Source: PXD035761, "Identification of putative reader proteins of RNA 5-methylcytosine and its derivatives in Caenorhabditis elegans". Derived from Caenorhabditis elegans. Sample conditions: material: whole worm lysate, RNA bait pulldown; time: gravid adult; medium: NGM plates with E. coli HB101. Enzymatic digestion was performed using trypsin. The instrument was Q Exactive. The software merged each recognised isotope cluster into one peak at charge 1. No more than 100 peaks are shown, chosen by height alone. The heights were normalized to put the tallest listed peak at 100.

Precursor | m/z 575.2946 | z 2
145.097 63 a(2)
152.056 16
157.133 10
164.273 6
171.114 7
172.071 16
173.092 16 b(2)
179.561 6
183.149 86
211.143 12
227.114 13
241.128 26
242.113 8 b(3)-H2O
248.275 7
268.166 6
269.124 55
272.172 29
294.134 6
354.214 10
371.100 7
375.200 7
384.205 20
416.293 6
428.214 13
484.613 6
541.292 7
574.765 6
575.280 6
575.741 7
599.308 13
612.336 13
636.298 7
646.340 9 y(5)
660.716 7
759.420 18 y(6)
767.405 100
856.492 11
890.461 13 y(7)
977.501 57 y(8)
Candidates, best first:
1) TASMIEEQLK (highly likely)
Mods: none
Theoretical neutral mass: 1148.5747 Da
Precursor mass error: -0.1 ppm
Intensity explained: 25%
Bonds covered: 4 of 9
From protein: RNA helicase (let-355, O01598)
Protein's organism: Caenorhabditis elegans